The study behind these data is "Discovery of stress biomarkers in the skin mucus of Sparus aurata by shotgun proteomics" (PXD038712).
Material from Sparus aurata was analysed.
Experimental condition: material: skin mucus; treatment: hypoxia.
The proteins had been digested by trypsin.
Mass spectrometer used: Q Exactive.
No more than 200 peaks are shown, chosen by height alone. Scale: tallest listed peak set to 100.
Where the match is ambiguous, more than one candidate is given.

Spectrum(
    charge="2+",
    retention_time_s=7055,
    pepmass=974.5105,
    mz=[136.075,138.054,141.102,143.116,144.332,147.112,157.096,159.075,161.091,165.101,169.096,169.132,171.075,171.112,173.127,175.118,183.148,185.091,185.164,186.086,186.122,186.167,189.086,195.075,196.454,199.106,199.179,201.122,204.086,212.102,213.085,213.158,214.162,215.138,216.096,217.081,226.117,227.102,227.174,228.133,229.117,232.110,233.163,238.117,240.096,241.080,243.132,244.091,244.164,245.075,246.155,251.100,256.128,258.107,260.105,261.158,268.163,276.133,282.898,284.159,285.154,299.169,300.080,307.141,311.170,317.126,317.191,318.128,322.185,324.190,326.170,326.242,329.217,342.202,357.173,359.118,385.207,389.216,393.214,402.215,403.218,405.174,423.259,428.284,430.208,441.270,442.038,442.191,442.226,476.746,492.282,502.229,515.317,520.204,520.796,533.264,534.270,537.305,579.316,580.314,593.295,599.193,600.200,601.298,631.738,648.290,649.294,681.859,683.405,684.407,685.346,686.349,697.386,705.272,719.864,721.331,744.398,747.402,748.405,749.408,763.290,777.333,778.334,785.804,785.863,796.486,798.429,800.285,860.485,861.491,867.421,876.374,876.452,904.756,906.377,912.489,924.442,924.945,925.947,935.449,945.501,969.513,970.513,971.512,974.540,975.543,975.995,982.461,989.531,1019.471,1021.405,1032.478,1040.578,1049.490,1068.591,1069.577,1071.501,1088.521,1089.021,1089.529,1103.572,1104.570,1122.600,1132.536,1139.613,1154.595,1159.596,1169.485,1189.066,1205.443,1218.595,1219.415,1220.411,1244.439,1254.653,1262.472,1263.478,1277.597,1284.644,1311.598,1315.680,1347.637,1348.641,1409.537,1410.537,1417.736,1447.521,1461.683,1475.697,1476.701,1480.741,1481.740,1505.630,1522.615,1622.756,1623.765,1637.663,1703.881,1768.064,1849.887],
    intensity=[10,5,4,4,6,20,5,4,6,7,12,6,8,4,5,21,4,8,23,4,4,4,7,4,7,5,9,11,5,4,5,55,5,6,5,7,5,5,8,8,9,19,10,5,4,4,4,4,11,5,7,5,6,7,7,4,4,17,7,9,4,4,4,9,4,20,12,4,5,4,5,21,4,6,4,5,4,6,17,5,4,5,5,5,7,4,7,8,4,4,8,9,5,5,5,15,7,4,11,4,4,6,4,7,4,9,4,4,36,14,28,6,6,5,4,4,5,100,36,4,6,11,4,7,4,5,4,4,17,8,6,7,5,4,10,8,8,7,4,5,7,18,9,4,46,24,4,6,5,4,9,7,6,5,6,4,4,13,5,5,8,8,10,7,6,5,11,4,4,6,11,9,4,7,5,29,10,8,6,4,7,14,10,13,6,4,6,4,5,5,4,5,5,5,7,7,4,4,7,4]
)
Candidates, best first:
1) VLIFQEDNEIPASVM(ox)VK (99%)
Modifications: oxidation on M15; Calculated monoisotopic mass: 1947.0023 Da; Bond coverage: 13 of 16; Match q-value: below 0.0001; Protein's organism: Sparus aurata; Measured neutral mass: 1947.006 Da; Order taken from the database: V1-L2, P11-A12, M15-V16
Labelled peaks:
147.112  y1
393.214  y3
492.282  y4
579.316  y5
747.402  y7
860.485  y8
989.531  y9
1103.572  y10
1218.595  y11
1347.637  y12
1475.697  y13
1622.756  y14
213.158  b2
326.242  b3
1088.521  b9
329.217  y3-CH4SO
428.284  y4-CH4SO
515.317  y5-CH4SO
683.405  y7-CH4SO
796.486  y8-CH4SO
1154.595  y11-CH4SO
1071.501  b9-NH3
185.164  a2
238.117  int PAS-H2O
256.128  int PAS
357.173  int NEI
359.118  int EDN
389.216  int IFQ
405.174  int FQE
502.229  int PASVM(ox)
520.204  int FQED
601.298  int PASVM(ox)V
186.167  a2 isotope
214.162  b2 isotope
684.407  y7-CH4SO isotope
748.405  y7 isotope
749.408  y7 2nd isotope
861.491  y8 isotope
1089.529  b9 isotope
1104.570  y10 isotope
1348.641  y12 isotope
1476.701  y13 isotope
1623.765  y14 isotope